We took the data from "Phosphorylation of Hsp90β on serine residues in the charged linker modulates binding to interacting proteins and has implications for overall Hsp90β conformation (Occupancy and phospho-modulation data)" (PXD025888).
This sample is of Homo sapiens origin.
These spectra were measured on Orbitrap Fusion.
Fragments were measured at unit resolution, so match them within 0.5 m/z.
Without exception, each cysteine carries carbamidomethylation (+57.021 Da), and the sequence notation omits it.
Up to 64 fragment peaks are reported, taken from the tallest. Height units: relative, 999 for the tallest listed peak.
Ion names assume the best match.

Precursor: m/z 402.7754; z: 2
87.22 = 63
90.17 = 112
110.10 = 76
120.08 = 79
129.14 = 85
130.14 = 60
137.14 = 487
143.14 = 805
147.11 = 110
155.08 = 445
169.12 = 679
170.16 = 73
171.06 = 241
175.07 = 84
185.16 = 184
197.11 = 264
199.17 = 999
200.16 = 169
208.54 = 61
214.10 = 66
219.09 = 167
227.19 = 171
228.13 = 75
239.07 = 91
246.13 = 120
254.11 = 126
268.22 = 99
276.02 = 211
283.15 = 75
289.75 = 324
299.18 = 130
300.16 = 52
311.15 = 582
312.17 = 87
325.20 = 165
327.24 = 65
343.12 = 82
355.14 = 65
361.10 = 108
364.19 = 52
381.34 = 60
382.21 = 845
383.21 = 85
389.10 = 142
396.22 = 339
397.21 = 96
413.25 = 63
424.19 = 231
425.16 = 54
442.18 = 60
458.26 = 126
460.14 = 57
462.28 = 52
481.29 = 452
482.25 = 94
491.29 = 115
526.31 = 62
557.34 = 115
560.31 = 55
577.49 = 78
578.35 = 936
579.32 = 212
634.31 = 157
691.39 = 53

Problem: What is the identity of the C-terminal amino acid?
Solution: Lysine, i.e. K.

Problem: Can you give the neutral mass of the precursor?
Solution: The expression (m/z − 1.00728) × 2 evaluates to 803.536 Da.

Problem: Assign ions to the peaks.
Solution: 155.08: y(1) | 268.22: y(2) | 325.20: y(3) | 382.21: y(4) | 481.29: y(5) | 578.35: y(6) | 289.75: y(6)++ | 691.39: y(7) | 227.19: b(2) | 137.14: y(1)-H2O | 364.19: y(4)-H2O | 560.31: y(6)-H2O | 462.28: b(5)-H2O | 199.17: a(2) | 383.21: y(4) M+1 | 482.25: y(5) M+1 | 579.32: y(6) M+1

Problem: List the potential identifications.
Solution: ILPVGGIK[Label:13C(6)15N(2)] (0.99)

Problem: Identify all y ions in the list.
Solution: y1, y2, y3, y4, y5, y6 and y7.

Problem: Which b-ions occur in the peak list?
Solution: b2.

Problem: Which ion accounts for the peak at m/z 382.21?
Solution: The annotation at m/z 382.21 is y(4), which stands for the last 4 residues (GGIK), charge 1+.